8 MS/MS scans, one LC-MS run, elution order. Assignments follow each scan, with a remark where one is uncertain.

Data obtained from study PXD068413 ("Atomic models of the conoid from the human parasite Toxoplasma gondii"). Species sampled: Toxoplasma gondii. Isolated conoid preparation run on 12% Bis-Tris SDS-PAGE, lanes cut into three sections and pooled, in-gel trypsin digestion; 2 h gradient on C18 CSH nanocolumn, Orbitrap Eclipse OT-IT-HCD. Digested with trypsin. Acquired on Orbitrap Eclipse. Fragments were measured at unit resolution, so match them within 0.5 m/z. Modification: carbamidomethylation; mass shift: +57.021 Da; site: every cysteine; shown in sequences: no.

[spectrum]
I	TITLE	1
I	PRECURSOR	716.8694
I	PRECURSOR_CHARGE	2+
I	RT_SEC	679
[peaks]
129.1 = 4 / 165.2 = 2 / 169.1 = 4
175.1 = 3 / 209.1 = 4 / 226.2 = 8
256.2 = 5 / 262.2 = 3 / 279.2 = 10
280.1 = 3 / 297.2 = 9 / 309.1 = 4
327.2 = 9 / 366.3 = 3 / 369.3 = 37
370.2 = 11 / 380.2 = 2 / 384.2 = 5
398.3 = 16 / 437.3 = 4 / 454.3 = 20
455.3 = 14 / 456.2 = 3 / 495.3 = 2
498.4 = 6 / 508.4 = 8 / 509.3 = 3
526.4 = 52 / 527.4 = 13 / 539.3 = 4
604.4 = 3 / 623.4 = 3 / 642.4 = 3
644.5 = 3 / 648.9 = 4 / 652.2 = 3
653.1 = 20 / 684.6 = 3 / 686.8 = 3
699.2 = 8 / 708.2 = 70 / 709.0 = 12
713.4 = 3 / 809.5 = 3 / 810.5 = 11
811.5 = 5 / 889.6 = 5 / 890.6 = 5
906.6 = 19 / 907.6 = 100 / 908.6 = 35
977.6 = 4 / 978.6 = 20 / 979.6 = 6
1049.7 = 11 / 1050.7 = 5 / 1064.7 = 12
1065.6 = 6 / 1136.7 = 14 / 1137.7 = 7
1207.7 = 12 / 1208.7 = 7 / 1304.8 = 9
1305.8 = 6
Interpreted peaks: 175.1 -> y1, 226.2 -> b2, 279.2 -> b3-H2O, 297.2 -> b3, 366.3 -> b4-H2O, 369.3 -> y3, 370.2 -> y3 isotope, 384.2 -> b4, 437.3 -> b5-H2O, 454.3 -> y9^2, 498.4 -> a6, 508.4 -> b6-H2O, 526.4 -> b6, 527.4 -> b6 isotope, 604.4 -> y13^2, 623.4 -> b7, 642.4 -> y6, 653.1 -> y14^2, 708.2 -> p-H2O^2, 713.4 -> y7, 810.5 -> y8, 811.5 -> y8 isotope, 889.6 -> y9-H2O, 907.6 -> y9, 908.6 -> y9 isotope, 978.6 -> y10, 979.6 -> y10 isotope, 1049.7 -> y11, 1050.7 -> y11 isotope, 1064.7 -> b12, 1065.6 -> b12 isotope, 1136.7 -> y12, 1137.7 -> y12 isotope, 1207.7 -> y13, 1208.7 -> y13 isotope, 1304.8 -> y14, 1305.8 -> y14 isotope
Likeliest peptide: KPASAAPPAGTN[Deamidated]HGR (high)

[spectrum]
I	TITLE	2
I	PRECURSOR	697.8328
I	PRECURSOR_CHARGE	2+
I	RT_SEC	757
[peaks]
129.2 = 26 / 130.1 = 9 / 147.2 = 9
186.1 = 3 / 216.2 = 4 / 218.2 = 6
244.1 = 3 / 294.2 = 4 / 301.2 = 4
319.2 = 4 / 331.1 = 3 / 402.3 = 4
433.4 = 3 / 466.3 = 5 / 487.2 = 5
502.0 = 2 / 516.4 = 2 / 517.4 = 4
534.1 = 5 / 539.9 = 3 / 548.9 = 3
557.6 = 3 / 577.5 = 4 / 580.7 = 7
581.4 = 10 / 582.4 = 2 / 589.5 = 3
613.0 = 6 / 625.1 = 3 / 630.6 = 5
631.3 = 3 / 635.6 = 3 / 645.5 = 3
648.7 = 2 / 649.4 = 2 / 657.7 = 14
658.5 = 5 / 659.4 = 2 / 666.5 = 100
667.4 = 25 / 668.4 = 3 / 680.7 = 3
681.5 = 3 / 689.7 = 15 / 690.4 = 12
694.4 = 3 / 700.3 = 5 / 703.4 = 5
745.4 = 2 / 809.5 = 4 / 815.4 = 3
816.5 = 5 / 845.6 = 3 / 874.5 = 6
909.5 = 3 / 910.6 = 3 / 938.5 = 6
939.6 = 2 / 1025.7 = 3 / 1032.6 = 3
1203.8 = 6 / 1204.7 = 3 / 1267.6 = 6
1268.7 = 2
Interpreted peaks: 129.2 -> y1-H2O, 147.2 -> y1, 186.1 -> b2, 218.2 -> y2, 319.2 -> y3, 433.4 -> y4, 487.2 -> b5, 689.7 -> p-NH3^2, 815.4 -> b8
Likeliest peptide: KGN[Deamidated]ADSQLM[Oxidation]NTAK (medium)

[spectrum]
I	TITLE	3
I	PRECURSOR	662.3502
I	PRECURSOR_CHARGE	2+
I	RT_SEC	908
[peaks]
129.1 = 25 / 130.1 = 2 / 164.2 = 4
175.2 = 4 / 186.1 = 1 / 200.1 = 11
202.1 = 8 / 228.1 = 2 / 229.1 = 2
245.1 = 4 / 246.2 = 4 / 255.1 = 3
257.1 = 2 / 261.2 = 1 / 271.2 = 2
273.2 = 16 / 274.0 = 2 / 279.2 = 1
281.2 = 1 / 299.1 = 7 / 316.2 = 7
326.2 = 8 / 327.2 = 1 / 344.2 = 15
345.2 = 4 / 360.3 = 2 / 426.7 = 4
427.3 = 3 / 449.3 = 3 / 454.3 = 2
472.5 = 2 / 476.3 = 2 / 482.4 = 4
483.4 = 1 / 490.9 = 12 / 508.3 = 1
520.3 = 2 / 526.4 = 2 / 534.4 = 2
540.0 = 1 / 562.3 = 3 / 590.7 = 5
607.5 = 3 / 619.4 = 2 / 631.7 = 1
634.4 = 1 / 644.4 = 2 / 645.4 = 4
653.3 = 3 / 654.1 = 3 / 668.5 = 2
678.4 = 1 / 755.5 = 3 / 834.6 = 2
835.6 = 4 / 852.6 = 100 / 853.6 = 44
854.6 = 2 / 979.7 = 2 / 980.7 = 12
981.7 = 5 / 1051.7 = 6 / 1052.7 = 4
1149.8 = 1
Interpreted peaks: 175.2 -> y1, 202.1 -> b3, 245.1 -> a4, 246.2 -> y2, 255.1 -> b4-H2O, 273.2 -> b4, 316.2 -> a5, 326.2 -> b5-H2O, 344.2 -> b5, 482.4 -> y4, 483.4 -> y4 isotope, 490.9 -> y8^2, 668.5 -> y5, 755.5 -> y6, 835.6 -> y7-NH3, 852.6 -> y7, 853.6 -> y7 isotope, 980.7 -> y8, 981.7 -> y8 isotope, 1051.7 -> y9, 1052.7 -> y9 isotope
Likeliest peptide: SGGAAKPSWHVAR (high)

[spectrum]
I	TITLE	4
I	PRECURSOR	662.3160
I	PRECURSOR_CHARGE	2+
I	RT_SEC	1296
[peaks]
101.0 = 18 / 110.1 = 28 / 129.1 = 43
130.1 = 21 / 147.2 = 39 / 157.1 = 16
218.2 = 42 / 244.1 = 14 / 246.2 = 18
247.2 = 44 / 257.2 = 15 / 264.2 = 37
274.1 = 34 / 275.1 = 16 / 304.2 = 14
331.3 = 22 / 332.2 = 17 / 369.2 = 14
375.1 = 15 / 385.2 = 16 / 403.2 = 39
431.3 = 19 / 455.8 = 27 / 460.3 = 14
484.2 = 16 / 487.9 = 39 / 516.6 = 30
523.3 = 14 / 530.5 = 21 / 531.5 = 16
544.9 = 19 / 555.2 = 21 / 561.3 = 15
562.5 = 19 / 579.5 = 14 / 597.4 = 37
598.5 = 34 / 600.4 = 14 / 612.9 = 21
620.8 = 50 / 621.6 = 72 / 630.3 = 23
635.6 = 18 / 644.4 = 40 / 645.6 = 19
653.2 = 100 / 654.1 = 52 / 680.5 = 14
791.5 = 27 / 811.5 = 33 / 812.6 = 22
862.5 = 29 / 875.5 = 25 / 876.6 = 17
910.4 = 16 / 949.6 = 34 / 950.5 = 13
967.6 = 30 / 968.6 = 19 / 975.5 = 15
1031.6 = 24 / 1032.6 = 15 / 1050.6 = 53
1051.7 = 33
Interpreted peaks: 101.0 -> a1, 110.1 -> imm(H), 129.1 -> y1-H2O, 147.2 -> y1, 218.2 -> y2, 264.2 -> a2, 274.1 -> b2-H2O, 331.3 -> y3, 431.3 -> b4-NH3, 460.3 -> y4, 487.9 -> y8^2, 516.6 -> y9^2, 561.3 -> b5-H2O, 597.4 -> y5, 653.2 -> p-H2O^2, 875.5 -> y7, 876.6 -> y7 isotope, 975.5 -> b8-NH3, 1031.6 -> y9, 1032.6 -> y9 isotope
Likeliest peptide: QYGVMM[Oxidation]HEIAK as its M+1 isotope (medium) or QYGVM[Oxidation]MHEIAK as its M+1 isotope (very low)
Same sequence; the site is what is uncertain.

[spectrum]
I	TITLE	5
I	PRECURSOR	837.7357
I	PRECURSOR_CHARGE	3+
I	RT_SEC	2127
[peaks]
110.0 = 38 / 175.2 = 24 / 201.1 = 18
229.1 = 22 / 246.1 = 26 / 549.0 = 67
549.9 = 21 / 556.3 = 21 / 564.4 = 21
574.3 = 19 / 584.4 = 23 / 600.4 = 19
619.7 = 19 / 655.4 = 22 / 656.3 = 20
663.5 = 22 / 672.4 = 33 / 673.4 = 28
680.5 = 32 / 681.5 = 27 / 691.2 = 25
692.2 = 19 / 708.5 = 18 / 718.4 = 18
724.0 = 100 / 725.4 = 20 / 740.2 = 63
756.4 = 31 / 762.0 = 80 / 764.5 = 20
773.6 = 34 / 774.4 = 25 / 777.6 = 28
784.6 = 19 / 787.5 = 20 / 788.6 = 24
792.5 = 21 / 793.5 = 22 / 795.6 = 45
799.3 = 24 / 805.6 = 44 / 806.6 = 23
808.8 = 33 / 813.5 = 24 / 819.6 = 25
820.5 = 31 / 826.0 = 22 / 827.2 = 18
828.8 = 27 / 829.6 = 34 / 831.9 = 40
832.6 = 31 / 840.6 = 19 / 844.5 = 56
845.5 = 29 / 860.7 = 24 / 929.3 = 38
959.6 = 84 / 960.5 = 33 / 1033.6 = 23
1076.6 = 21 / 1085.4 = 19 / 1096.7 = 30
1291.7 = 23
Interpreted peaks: 110.0 -> imm(H), 175.2 -> y1, 201.1 -> a2, 229.1 -> b2, 549.0 -> y11^2, 574.3 -> y17^3, 584.4 -> y12^2 or y6-NH3, 655.4 -> b6, 672.4 -> y7, 708.5 -> b13^2, 724.0 -> y21^3, 740.2 -> y15^2, 762.0 -> y22^3, 764.5 -> a7, 787.5 -> y8, 792.5 -> b7, 831.9 -> p-H2O^3, 844.5 -> y9, 845.5 -> y9 isotope, 860.7 -> y17^2, 929.3 -> y18^2, 959.6 -> y10, 960.5 -> y10 isotope, 1033.6 -> b9, 1085.4 -> y21^2, 1096.7 -> y11
Likeliest peptide: VENPTNHIQPTLAHN[Deamidated]GDAGNPASR (fairly high) or VENPTNHIQPTLAHNGDAGN[Deamidated]PASR (very low)
Same sequence; the site is what is uncertain.

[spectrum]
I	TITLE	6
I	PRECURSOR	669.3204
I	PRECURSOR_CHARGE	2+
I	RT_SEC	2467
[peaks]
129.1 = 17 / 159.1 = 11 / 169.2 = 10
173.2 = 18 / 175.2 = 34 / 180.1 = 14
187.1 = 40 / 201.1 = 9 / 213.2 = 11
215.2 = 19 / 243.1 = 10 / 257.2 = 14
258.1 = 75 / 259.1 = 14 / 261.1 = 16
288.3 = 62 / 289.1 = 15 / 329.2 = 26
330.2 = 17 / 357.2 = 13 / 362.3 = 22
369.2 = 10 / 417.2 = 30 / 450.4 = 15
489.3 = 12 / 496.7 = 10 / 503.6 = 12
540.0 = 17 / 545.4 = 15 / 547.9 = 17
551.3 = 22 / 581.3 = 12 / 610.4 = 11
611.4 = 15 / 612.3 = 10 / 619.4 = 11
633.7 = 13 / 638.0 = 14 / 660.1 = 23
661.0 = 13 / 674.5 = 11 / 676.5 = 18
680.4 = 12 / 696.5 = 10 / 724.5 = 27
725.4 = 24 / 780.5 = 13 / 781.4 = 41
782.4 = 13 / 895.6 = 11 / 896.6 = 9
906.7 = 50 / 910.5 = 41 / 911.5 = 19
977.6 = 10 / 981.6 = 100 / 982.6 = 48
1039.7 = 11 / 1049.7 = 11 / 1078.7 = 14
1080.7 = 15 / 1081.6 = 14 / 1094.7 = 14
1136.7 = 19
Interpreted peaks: 159.1 -> a2, 169.2 -> b2-H2O, 175.2 -> y1, 187.1 -> b2, 215.2 -> y2-NH3, 258.1 -> b3, 329.2 -> a4, 357.2 -> b4, 450.4 -> y4, 551.3 -> y5, 680.4 -> y6, 781.4 -> y7, 782.4 -> y7 isotope, 910.5 -> y8, 911.5 -> y8 isotope, 981.6 -> y9, 982.6 -> y9 isotope, 1080.7 -> y10
Likeliest peptide: N[Deamidated]AAVAETETFAGR (fairly high)

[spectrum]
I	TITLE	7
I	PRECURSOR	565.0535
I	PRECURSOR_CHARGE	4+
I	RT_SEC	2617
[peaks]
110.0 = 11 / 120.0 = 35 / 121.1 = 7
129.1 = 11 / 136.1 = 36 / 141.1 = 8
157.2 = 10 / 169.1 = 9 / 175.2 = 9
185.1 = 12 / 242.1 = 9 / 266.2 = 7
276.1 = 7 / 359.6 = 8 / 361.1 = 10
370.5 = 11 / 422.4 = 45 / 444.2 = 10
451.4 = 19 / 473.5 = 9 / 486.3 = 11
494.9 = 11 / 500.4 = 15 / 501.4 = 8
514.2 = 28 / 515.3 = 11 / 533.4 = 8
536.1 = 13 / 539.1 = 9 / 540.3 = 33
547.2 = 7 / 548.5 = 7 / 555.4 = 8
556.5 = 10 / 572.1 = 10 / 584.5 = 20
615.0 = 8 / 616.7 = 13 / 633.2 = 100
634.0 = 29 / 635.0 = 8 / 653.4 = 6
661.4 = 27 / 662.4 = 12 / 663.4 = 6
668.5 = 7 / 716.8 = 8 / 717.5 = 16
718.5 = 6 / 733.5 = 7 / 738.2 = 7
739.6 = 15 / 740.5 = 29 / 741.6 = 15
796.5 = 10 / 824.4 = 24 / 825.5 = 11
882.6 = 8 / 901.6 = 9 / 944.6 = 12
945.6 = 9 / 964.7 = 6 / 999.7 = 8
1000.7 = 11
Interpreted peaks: 120.0 -> imm(F), 129.1 -> a1, 136.1 -> imm(Y), 157.2 -> y1-H2O, 175.2 -> y1, 422.4 -> y12^3, 500.4 -> y9^2, 514.2 -> b5, 515.3 -> b5 isotope, 584.5 -> y11^2, 615.0 -> y17^3, 633.2 -> y12^2, 661.4 -> b6, 662.4 -> b6 isotope, 668.5 -> y13^2, 716.8 -> y14^2, 796.5 -> a7, 824.4 -> b7, 825.5 -> b7 isotope, 999.7 -> y9
Likeliest peptide: RSGNVFYPAPPAPTGQAELKR as its M+1 isotope (high)

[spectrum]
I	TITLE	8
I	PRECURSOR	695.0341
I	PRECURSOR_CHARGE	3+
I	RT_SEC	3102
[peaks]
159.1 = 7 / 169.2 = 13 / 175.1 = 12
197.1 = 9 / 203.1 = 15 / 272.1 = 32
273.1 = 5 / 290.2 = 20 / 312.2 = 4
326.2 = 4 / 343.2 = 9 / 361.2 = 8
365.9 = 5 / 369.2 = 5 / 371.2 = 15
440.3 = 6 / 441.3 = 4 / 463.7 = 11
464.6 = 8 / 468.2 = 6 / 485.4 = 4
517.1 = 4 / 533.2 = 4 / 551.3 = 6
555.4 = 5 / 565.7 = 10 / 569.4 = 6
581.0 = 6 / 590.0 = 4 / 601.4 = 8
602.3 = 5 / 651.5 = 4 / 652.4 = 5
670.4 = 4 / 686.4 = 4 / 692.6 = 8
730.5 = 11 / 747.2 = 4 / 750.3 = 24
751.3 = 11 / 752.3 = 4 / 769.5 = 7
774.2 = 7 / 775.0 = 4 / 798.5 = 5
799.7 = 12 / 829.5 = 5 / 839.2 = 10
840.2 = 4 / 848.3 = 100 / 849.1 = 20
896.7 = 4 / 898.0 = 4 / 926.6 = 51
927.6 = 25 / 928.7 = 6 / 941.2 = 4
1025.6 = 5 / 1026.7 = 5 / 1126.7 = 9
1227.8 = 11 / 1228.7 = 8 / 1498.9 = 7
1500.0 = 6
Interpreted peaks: 175.1 -> a2, 203.1 -> b2, 272.1 -> b3-H2O, 290.2 -> b3, 361.2 -> a4, 365.9 -> y7^2, 371.2 -> b4-H2O, 463.7 -> y9^2, 468.2 -> b5-H2O, 601.4 -> y6, 692.6 -> y14^2, 730.5 -> y7, 750.3 -> y15^2, 799.7 -> y16^2, 829.5 -> y8, 839.2 -> y17-H2O^2 or b18-NH3^2, 848.3 -> y17^2, 926.6 -> y9, 927.6 -> y9 isotope, 941.2 -> y19^2, 1025.6 -> y10, 1126.7 -> y11, 1227.8 -> y12, 1228.7 -> y12 isotope, 1498.9 -> y15, 1500.0 -> y15 isotope
Likeliest peptide: MASVPVN[Deamidated]GVTTVPVEGGPSRK (fairly high)